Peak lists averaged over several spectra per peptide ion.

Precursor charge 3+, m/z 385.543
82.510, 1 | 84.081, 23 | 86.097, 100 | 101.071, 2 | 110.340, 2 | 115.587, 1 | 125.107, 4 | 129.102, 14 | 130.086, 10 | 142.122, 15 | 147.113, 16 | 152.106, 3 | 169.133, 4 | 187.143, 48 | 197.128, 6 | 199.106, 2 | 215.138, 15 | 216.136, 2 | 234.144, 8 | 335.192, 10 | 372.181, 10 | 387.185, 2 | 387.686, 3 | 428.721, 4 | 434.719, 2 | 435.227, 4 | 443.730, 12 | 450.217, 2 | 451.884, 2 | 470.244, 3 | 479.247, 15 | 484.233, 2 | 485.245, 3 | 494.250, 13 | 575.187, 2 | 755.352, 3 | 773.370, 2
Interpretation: LTISK[Hex]DTSK
Reliability: 0.99
Modified residues: a hexose on K5; Chemical formula: C48H87N11O21; Bonds covered: 5 of 8; Residues the ladder does not order: L1-T2, I3-K5
Assignments:
m/z 86.097: L/I immonium
m/z 187.143: a2
m/z 84.081: K-NH3 immonium
m/z 147.113: y1
m/z 215.138: b2
m/z 129.102: y1-H2O
m/z 130.086: y1-NH3
m/z 335.192: y3
m/z 234.144: y2
m/z 197.128: b2-H2O
m/z 450.217: y4
m/z 216.136: y2-H2O

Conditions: MS/MS fragmentation: HCD.